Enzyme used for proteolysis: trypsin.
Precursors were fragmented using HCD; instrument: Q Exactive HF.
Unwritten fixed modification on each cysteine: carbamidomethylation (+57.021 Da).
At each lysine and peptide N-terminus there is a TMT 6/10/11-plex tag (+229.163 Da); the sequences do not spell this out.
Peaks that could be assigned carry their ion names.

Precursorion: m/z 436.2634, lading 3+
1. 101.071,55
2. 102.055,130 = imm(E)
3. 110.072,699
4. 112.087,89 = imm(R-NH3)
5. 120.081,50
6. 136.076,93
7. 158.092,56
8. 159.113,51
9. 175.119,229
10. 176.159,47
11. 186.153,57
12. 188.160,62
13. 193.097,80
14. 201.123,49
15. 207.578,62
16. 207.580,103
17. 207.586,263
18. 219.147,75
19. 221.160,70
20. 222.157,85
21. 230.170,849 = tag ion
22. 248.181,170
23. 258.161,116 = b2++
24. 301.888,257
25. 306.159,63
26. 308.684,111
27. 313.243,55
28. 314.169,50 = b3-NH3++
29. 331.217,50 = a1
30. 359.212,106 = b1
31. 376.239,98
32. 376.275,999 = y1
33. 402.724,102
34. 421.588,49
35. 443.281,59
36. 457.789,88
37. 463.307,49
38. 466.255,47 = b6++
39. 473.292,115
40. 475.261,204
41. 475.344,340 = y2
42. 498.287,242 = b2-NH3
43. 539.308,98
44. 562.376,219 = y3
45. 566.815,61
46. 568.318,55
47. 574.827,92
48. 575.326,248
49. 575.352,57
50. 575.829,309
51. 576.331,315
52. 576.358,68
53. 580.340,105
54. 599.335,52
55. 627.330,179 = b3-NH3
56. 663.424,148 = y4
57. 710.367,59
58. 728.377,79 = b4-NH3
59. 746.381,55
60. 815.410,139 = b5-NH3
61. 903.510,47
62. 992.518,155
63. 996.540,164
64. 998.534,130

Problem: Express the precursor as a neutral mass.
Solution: 1305.768 Da, the result of (m/z minus 1.00728) times 3.

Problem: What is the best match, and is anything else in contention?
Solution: {"ERETSVK": "very strong, 99%"}

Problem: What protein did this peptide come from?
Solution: LIM domain only 7 (Lmo7, A0AAQ4VMW3), residues 1421 to 1427.

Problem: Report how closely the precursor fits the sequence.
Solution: +2.0 ppm, based on a calculated m/z of 436.2625.

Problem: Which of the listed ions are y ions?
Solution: y1, y2, y3 and y4.